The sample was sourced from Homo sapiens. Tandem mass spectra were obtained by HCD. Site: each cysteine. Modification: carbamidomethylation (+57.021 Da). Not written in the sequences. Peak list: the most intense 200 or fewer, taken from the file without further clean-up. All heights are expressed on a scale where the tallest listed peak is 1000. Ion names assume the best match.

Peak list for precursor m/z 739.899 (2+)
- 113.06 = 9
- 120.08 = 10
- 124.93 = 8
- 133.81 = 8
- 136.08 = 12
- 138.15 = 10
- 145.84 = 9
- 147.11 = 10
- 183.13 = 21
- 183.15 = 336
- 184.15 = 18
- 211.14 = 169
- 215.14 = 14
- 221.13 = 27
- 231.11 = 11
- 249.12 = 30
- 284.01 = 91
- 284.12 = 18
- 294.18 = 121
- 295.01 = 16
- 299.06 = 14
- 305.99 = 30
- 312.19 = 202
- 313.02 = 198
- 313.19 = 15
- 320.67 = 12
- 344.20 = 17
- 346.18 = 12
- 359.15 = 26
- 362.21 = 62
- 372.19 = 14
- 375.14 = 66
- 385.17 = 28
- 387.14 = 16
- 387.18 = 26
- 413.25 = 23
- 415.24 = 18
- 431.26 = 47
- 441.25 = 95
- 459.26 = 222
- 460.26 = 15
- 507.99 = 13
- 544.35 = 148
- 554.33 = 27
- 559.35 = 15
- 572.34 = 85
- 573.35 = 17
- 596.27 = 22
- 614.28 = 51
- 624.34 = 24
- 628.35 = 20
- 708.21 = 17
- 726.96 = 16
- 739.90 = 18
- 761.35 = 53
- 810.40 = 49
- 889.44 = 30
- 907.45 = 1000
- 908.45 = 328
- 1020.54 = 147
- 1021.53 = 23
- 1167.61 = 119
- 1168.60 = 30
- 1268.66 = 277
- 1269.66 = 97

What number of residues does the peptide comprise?
14 residues.

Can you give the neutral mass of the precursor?
A neutral mass of 1477.783 Da follows from (m/z − 1.00728) × 2.

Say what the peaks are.
120.08 -> immonium F, 147.11 -> y1, 183.15 -> a2, 184.15 -> a2 13C, 211.14 -> b2, 215.14 -> int. IT, 221.13 -> int. TF-CO, 231.11 -> int. TF-H2O, 249.12 -> int. TF, 284.12 -> int. PGE, 294.18 -> y2, 312.19 -> b3, 313.19 -> b3 13C, 344.20 -> int. ITF-H2O, 362.21 -> int. ITF, 385.17 -> int. PGET, 415.24 -> int. FLPG, 431.26 -> a4, 441.25 -> b4-H2O, 459.26 -> b4, 460.26 -> b4 13C, 544.35 -> a5, 554.33 -> b5-H2O, 572.34 -> b5, 573.35 -> b5 13C, 624.34 -> y6, 739.90 -> prec^2+, 810.40 -> y8, 889.44 -> y9-H2O, 907.45 -> y9, 908.45 -> y9 13C, 1020.54 -> y10, 1167.61 -> y11, 1268.66 -> y12, 1269.66 -> y12 13C

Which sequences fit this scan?
PITFLPGETSAAFK (0.99)

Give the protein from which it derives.
E3 ubiquitin-protein ligase RNF144A (RNF144A, P50876), residues 161 to 174.

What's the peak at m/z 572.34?
The annotation at m/z 572.34 is b5, which stands for the first 5 residues (PITFL), charge 1+.